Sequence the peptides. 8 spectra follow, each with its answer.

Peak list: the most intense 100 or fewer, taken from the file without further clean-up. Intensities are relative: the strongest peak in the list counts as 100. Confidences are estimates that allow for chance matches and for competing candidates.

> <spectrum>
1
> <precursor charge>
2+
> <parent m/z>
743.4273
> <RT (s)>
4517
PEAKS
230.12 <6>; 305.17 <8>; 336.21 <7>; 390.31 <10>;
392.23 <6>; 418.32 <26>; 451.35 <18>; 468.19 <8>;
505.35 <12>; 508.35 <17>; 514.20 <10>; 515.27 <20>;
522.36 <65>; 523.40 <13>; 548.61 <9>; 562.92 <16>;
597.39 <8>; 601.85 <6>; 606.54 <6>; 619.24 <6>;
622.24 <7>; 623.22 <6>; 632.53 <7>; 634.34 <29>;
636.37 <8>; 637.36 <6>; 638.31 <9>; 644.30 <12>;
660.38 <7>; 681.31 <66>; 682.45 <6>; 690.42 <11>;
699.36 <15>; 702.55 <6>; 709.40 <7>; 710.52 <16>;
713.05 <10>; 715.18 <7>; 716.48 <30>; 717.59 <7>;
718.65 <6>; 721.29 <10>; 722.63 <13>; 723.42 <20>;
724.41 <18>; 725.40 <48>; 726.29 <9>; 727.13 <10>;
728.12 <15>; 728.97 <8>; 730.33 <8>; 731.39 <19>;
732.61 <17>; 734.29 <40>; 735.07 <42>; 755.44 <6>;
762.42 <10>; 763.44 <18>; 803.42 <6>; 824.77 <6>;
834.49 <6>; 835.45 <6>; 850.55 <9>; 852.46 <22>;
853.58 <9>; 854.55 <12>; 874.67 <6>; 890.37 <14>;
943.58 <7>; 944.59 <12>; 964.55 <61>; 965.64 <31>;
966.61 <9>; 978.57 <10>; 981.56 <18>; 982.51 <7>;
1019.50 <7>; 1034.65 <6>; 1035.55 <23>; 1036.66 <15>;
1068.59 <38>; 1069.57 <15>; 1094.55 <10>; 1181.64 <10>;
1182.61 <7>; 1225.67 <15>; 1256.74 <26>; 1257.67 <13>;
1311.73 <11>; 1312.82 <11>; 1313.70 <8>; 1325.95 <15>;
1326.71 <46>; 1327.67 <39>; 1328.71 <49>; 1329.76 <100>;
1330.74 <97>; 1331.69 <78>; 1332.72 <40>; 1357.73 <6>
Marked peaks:
mz,ion
392.23,b1
451.35,y1
505.35,b2
508.35,y2
634.34,b3
636.37,y3
723.42,y4
734.29,precursor-H2O++
763.44,b4
834.49,y5-H2O
850.55,b5
852.46,y5
853.58,y5 iso1
978.57,b6
981.56,y6
982.51,y6 iso1
1035.55,b7
1036.66,b7 iso1
1094.55,y7
Peptide: [+304.2071]-SLEESQGK[+304.2071] [near certain, 98%]
Precursor error: +4.6 ppm | Protein's organism: Homo sapiens | Precursor neutral mass: 1484.840 Da

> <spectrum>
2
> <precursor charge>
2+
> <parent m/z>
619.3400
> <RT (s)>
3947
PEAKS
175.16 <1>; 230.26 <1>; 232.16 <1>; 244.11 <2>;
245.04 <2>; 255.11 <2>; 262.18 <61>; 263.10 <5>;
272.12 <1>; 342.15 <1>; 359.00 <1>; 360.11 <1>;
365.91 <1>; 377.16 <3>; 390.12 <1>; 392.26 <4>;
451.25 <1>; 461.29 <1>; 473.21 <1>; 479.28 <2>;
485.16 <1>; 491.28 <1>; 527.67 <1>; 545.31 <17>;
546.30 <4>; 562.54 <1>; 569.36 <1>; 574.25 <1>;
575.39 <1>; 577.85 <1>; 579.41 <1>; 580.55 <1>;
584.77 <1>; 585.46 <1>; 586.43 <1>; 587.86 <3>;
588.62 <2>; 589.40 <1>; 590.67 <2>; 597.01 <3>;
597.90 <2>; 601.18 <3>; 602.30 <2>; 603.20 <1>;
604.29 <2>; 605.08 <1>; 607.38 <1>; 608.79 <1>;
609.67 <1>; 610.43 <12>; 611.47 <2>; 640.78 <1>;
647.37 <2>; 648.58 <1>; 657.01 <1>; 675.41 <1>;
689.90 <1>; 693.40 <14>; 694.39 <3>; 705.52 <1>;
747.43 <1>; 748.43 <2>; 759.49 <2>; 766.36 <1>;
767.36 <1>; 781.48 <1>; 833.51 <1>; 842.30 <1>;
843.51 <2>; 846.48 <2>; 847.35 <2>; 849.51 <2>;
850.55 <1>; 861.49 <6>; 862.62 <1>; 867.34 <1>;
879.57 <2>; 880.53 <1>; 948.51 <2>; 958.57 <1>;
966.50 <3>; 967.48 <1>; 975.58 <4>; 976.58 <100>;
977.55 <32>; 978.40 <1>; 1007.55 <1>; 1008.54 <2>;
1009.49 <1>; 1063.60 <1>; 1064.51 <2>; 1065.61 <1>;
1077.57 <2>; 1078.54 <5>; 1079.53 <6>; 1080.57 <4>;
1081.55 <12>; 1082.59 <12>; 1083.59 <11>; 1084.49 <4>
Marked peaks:
mz,ion
392.26,b1
545.31,y5
546.30,y5 iso1
610.43,precursor-H2O++
693.40,b4
694.39,b4 iso1
846.48,y8
966.50,b7
967.48,b7 iso1
Peptide: [+304.2071]-SVSDSSVPR [very likely, 85%]; alternatively anything else [long shot, 15%]
Precursor error: +1.6 ppm | Protein's organism: Homo sapiens | Precursor neutral mass: 1236.665 Da

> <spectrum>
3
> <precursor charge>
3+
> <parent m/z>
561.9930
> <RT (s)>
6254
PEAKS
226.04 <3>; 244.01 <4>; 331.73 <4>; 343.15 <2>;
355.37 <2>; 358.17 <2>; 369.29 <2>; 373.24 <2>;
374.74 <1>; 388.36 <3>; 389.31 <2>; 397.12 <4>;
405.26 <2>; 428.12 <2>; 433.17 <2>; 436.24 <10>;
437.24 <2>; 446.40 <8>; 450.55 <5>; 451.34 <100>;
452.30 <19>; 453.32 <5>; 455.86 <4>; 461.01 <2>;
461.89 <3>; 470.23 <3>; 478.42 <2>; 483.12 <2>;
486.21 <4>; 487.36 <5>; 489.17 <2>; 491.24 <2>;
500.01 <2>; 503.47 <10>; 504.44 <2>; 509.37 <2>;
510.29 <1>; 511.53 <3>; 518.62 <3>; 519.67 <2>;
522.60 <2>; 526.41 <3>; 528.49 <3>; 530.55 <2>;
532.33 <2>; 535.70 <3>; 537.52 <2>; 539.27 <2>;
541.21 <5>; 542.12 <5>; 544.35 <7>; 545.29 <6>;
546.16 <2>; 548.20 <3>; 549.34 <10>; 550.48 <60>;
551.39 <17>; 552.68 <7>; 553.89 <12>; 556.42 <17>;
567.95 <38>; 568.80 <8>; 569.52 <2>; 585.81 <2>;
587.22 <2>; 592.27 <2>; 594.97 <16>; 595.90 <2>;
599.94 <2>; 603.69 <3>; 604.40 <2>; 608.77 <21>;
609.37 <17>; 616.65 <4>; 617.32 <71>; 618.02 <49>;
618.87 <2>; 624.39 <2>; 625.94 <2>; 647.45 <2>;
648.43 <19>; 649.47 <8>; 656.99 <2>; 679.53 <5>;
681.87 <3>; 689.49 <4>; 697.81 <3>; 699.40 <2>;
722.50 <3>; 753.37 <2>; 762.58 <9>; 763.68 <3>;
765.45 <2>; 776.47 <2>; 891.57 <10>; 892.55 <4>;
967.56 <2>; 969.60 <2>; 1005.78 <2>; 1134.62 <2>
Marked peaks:
mz,ion
436.24,b1
446.40,b5++
451.34,y1
452.30,y1 iso1
461.89,y5++
503.47,b6++
549.34,b2
550.48,y2
551.39,y2 iso1
556.42,precursor-H2O+++
567.95,b7++
608.77,b8-H2O++ or b8-NH3++
617.32,b8++
648.43,b3
649.47,b3 iso1
679.53,y3
762.58,b4
763.68,b4 iso1
891.57,b5
892.55,b5 iso1
1134.62,b7
Peptide: [+304.2071]-MLVNENEVK[+304.2071] [near certain, 99%]
Precursor error: +2.9 ppm | Protein's organism: Homo sapiens | Precursor neutral mass: 1682.957 Da

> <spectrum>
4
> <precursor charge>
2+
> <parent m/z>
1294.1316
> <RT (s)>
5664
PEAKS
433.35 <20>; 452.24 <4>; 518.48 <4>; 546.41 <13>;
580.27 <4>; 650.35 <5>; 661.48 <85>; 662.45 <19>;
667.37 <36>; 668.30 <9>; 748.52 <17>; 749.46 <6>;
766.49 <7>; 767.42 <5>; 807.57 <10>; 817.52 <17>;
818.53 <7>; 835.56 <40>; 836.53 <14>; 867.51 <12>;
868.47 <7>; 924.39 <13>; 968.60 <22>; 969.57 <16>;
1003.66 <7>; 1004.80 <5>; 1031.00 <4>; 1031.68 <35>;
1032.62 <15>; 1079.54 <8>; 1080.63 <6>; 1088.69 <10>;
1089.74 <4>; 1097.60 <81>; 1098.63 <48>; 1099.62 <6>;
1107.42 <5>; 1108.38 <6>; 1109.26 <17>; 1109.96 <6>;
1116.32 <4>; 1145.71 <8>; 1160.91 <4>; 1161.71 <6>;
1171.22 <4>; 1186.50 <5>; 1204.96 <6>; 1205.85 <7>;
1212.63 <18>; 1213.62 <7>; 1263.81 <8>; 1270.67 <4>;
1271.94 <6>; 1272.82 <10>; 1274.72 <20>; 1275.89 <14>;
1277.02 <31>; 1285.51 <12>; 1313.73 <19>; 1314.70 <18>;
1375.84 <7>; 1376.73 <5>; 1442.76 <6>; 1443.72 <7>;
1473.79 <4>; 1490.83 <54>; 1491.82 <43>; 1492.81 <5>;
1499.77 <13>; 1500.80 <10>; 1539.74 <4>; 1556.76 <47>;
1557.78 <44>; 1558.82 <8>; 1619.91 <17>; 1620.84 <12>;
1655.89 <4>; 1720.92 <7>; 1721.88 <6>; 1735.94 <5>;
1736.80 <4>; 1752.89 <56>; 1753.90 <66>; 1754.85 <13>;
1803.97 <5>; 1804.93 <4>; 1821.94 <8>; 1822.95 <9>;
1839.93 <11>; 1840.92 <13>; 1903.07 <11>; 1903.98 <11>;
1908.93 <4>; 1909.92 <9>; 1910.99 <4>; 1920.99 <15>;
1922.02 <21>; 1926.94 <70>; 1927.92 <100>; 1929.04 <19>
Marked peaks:
mz,ion
433.35,b1
452.24,y3
518.48,a2
546.41,b2
580.27,y4
650.35,y5-NH3
661.48,b3
662.45,b3 iso1
667.37,y5
668.30,y5 iso1
748.52,b4
766.49,y6
807.57,a5
817.52,b5-H2O
835.56,b5
836.53,b5 iso1
867.51,y7
868.47,y7 iso1
968.60,y8
969.57,y8 iso1
1003.66,a7
1031.68,b7
1032.62,b7 iso1
1079.54,y9-H2O
1088.69,b8
1089.74,b8 iso1
1097.60,y9
1098.63,y9 iso1
1145.71,b9
1212.63,y10
1213.62,y10 iso1
1274.72,b10
1275.89,b10 iso1
1285.51,precursor-H2O++
1313.73,y11
1314.70,y11 iso1
1375.84,b11
1376.73,b11 iso1
1442.76,y12
1473.79,b12-NH3
1490.83,b12
1491.82,b12 iso1
1499.77,y13
1500.80,y13 iso1
1539.74,y14-NH3
1556.76,y14
1557.78,y14 iso1
1619.91,b13
1620.84,b13 iso1
1655.89,y15
1720.92,b14
1721.88,b14 iso1
1735.94,y16-NH3
1736.80,y16-NH3 iso1
1752.89,y16
1753.90,y16 iso1
1803.97,b15-H2O
1839.93,y17
1840.92,y17 iso1
1903.07,b16-H2O
1908.93,y18-H2O
1909.92,y18-NH3
1910.99,y18-NH3 iso1
1920.99,b16
1922.02,b16 iso1
1926.94,y18
1927.92,y18 iso1
Peptide: [+304.2071]-QIDSSPVGGETDETTVSQNYR [near certain, 99%]
Precursor error: +4.5 ppm | Protein's organism: Homo sapiens | Precursor neutral mass: 2586.249 Da

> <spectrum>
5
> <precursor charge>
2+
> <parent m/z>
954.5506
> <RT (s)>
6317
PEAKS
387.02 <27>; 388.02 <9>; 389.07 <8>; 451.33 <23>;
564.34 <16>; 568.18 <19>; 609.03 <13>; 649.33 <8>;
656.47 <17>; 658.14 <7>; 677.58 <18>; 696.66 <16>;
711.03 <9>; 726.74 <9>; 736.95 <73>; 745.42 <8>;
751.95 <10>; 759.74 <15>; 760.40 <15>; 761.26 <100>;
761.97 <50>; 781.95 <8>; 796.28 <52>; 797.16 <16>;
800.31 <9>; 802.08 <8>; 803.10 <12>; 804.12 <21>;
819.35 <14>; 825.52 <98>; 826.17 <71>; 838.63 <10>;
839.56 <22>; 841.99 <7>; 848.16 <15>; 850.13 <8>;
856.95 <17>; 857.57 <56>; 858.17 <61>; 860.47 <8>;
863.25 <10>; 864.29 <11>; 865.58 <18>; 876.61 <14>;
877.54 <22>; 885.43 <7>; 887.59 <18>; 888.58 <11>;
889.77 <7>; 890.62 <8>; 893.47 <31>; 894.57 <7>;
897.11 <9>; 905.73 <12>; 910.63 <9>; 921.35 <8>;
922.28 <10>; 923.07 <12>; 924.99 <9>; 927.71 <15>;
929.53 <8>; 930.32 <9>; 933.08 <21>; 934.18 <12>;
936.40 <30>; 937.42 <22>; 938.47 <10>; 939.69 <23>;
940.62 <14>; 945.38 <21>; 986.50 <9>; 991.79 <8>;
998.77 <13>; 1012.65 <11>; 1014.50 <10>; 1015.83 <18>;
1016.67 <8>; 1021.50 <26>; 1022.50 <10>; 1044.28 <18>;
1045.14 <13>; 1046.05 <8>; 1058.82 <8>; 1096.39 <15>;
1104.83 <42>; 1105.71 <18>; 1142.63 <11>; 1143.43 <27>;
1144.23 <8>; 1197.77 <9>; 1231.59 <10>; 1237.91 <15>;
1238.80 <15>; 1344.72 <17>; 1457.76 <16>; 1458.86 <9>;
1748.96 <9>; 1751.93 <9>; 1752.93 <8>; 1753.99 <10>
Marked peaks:
mz,ion
451.33,y1
564.34,y2
649.33,b3
677.58,y3
760.40,b4-H2O
761.26,b4-NH3
887.59,y5
888.58,y5 iso1
893.47,b5
894.57,b5 iso1
1015.83,y6
1016.67,y6 iso1
1021.50,b6
1022.50,b6 iso1
1231.59,b8
1344.72,b9
1457.76,b10
1458.86,b10 iso1
Peptide: [+304.2071]-SQEEDQPIIIK[+304.2071] [near certain, 98%]
Precursor error: +0.3 ppm | Protein's organism: Homo sapiens | Precursor neutral mass: 1907.087 Da

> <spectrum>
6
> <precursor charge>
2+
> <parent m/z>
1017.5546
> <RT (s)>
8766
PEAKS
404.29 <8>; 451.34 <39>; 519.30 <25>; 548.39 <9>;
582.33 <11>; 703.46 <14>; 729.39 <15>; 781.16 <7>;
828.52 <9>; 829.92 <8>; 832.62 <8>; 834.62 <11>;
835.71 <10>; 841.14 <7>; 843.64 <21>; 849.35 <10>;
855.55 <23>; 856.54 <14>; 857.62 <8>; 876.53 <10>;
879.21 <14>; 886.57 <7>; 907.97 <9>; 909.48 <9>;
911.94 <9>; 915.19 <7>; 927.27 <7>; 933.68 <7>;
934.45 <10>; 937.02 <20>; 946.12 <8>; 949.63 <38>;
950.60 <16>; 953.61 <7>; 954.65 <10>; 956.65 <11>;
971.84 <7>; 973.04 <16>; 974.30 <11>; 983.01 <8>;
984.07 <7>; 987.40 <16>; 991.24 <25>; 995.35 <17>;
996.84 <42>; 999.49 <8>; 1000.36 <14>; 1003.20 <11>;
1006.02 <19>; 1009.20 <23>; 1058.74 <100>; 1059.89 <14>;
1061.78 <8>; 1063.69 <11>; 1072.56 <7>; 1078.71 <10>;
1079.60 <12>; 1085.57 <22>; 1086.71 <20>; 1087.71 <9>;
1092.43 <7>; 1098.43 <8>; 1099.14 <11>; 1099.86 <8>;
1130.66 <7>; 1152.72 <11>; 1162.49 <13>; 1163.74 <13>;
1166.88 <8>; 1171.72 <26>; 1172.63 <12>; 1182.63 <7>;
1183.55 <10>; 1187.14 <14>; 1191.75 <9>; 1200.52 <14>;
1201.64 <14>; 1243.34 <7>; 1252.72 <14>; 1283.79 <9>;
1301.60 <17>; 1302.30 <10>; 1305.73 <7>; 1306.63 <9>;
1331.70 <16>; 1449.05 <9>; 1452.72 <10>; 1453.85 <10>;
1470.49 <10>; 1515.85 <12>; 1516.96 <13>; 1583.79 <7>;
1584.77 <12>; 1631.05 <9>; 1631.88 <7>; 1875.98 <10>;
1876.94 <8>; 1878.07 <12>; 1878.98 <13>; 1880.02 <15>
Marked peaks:
mz,ion
404.29,b1
451.34,y1
519.30,b2
582.33,y2
703.46,b4
729.39,y3
834.62,b5
949.63,b6
950.60,b6 iso1
956.65,y5
1078.71,b7
1085.57,y6
1182.63,y7-H2O
1191.75,b8
1200.52,y7
1305.73,b9
1331.70,y8
1452.72,b10
1453.85,b10 iso1
1515.85,y10
1516.96,y10 iso1
1583.79,b11
Peptide: [+304.2071]-VDALMDEINFMK[+304.2071] [near certain, 99%]
Precursor error: +6.1 ppm | Protein's organism: Homo sapiens | Precursor neutral mass: 2033.095 Da

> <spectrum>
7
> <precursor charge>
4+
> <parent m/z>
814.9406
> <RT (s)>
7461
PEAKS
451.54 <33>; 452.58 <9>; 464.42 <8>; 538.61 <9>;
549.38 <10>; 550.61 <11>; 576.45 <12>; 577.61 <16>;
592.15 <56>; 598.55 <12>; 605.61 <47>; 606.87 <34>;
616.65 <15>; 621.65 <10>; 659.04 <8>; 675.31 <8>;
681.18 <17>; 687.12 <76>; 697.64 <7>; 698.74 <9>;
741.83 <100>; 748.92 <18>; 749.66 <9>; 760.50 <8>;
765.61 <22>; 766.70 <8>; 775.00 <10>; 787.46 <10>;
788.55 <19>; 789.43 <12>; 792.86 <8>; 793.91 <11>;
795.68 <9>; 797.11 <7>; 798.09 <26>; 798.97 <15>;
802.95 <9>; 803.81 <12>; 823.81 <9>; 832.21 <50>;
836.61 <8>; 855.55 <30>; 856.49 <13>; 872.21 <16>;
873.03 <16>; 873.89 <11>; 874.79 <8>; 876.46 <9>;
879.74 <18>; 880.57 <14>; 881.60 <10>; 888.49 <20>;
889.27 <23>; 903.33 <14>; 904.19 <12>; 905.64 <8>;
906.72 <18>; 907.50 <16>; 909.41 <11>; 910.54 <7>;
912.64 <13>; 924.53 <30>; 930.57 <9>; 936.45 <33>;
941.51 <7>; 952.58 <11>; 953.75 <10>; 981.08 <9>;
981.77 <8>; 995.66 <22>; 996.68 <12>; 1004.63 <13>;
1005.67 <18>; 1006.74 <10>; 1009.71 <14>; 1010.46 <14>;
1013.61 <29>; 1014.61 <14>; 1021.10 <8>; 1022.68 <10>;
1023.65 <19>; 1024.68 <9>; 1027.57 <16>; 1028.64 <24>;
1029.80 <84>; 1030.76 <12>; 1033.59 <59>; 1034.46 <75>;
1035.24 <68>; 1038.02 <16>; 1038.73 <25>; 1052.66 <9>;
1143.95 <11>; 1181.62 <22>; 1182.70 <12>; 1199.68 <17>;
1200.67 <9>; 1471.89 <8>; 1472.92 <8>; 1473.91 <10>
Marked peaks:
mz,ion
451.54,y1
452.58,y1 iso1
549.38,b2
550.61,y2
592.15,y5++
621.65,y3
687.12,y13+++
741.83,y8++
765.61,b4
766.70,b4 iso1
832.21,b11++
836.61,b16+++
888.49,b12++
912.64,b5
936.45,b19+++
941.51,y19+++
995.66,b6-H2O
996.68,b6-H2O iso1
1013.61,b6
1014.61,b6 iso1
1029.80,y13++
1199.68,b7
1200.67,b7 iso1
Peptide: [+304.2071]-MISEFTWPNHDLPSDK[+304.2071]EAVK[+304.2071] [near certain, 99%]
Precursor error: -2.7 ppm | Protein's organism: Homo sapiens | Precursor neutral mass: 3255.733 Da

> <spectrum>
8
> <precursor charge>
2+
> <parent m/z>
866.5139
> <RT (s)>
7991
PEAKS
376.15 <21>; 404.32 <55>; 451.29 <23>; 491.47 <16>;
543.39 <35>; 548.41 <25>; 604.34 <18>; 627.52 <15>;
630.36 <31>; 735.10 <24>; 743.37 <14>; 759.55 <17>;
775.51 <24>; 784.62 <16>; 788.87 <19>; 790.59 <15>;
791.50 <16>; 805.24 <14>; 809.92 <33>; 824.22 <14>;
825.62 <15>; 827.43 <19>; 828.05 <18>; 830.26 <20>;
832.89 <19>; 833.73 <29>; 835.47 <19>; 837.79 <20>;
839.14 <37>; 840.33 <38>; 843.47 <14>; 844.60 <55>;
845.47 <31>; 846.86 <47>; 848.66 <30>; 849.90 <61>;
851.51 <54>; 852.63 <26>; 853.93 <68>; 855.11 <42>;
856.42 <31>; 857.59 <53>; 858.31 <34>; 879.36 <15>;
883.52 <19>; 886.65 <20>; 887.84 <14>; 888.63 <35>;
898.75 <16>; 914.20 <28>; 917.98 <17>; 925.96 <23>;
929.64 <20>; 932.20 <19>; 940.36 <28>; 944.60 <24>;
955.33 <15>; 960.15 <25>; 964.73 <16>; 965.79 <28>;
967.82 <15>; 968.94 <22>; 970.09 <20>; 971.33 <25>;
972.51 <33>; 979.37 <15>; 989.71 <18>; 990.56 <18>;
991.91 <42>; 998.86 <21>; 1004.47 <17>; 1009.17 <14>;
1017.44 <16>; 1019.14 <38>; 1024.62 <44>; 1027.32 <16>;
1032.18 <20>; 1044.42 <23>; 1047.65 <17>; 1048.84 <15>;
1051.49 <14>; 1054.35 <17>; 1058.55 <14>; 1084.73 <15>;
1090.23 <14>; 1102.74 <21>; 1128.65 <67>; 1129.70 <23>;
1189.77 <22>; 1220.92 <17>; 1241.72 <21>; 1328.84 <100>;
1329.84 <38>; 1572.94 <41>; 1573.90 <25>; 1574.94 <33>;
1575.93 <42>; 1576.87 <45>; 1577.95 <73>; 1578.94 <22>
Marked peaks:
mz,ion
404.32,b1
491.47,b2
543.39,y5
604.34,b3
630.36,y6
743.37,y7
775.51,b5
844.60,y8
845.47,y8 iso1
857.59,precursor-H2O++
888.63,b6
989.71,b7
1084.73,b8-H2O
1102.74,b8
1128.65,y11
1129.70,y11 iso1
1189.77,b9
1241.72,y12
1328.84,y13
1329.84,y13 iso1
Peptide: [+304.2071]-VSIGNITLSPAISR [near certain, 99%]
Precursor error: -4.8 ppm | Protein's organism: Homo sapiens | Precursor neutral mass: 1731.013 Da

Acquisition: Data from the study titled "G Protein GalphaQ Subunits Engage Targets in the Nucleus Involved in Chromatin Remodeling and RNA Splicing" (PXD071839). In terms of species, the sample is from Homo sapiens. Recorded for this sample: strain: HEK293A; material: cells; extract: streptavidin pulldown of biotinylated proteins; multiplexed conditions: Galphaq(Q209L)-TurboID, Galphaq(wild type)-TurboID, TurboID-CaaX control. Protease for the digest: trypsin. Data were collected with CID fragmentation on Orbitrap Fusion. Fragments were measured at unit resolution, so match them within 0.5 m/z.